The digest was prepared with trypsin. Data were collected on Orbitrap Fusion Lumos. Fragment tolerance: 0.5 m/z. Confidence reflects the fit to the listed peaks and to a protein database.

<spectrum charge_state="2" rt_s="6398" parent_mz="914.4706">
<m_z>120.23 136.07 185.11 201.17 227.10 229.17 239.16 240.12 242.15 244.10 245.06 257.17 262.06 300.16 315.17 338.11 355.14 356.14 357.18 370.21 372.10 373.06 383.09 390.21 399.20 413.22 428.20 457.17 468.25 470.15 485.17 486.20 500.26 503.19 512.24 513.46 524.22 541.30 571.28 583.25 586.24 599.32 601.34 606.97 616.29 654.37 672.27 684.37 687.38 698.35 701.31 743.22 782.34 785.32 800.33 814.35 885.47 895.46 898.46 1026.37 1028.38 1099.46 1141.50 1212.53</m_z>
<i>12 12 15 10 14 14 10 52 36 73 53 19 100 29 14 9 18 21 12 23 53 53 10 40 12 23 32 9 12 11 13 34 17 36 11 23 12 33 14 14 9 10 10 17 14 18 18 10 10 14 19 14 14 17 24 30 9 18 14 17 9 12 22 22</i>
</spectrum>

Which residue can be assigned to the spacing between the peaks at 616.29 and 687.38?
Measured gap 71.09 versus residue mass 71.04: a match to alanine (A).

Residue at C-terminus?
It is aspartate (D).

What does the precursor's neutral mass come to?
1826.927 Da, calculated as (m/z − 1.00728) × 2.

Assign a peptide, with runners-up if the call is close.
IADQISDAVLDAILQQD (confidence 99%)

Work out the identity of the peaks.
185.11 b2, 262.06 y2, 300.16 b3, 372.10 y3-H2O, 373.06 y3-NH3, 390.21 y3, 428.20 b4, 485.17 y4-H2O, 486.20 y4-NH3, 503.19 y4, 524.22 b5-NH3, 541.30 b5, 616.29 y5, 687.38 y6, 743.22 b7, 785.32 y7-NH3, 814.35 b8, 885.47 a9, 895.46 b9-H2O, 1026.37 b10, 1141.50 b11, 1212.53 b12

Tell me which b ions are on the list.
b2, b3, b4, b5, b7, b8, b10, b11 and b12.

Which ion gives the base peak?
m/z 262.06: y2, the last 2 residues (QD), charge 1+.

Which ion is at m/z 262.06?
m/z 262.06 = y2; the last 2 residues (QD), charge 1+.

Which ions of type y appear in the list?
y2, y3, y4, y5 and y6.